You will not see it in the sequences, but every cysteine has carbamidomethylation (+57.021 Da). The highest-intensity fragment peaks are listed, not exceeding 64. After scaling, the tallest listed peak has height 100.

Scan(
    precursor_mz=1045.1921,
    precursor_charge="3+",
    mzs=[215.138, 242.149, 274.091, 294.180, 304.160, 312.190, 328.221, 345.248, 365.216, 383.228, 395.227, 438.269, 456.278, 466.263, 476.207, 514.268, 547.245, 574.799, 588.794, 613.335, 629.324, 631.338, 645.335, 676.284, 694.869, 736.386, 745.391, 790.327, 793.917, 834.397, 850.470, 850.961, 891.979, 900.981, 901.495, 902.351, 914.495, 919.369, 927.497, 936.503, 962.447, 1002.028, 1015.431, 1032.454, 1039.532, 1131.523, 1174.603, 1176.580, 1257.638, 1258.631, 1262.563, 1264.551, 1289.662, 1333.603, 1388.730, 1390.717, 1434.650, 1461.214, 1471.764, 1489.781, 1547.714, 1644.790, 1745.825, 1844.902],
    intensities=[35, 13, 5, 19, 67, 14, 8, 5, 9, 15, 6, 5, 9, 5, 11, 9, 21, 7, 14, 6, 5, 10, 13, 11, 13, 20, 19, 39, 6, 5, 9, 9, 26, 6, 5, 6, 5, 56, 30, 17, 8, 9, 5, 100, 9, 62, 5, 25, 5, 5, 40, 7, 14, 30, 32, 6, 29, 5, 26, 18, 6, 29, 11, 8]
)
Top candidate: TILQMSLDHHIVTPLTAMVIENEAGDER (confidence 0.99)
Modified residues: none
Molecular formula: C134H221N37O45S2
Calculated mass: 3132.5584 Da
Error: -1.2 ppm
Bonds covered: 20 of 27
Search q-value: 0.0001
Ions assigned: b2 at 215.138, internal-LQ at 242.149, internal-TPL-H2O at 294.180, y2 at 304.160, internal-TPL at 312.190, b3 at 328.221, internal-PLTA at 383.228, b4-H2O at 438.269, b4 at 456.278, y4 at 476.207, internal-PLTAM at 514.268, y5 at 547.245, b10²⁺ at 588.794, internal-PLTAMV at 613.335, b11²⁺ at 645.335, y6 at 676.284, b12²⁺ at 694.869, b13-H2O²⁺ at 736.386, b13²⁺ at 745.391, y7 at 790.327, b14²⁺ at 793.917, b15²⁺ at 850.470, b16-H2O²⁺ at 891.979, b16²⁺ at 900.981, y8-NH3 at 902.351, y8 at 919.369, b17-H2O²⁺ at 927.497, b17²⁺ at 936.503, b18²⁺ at 1002.028, y9-NH3 at 1015.431, y9 at 1032.454, b9 at 1039.532, y10 at 1131.523, b10 at 1176.580, y11 at 1262.563, b11 at 1289.662, y12 at 1333.603, b12 at 1388.730, y13 at 1434.650, b13-H2O at 1471.764, b13 at 1489.781, y14 at 1547.714, y15 at 1644.790, y16 at 1745.825, y17 at 1844.902

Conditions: Proteins were proteolysed with trypsin.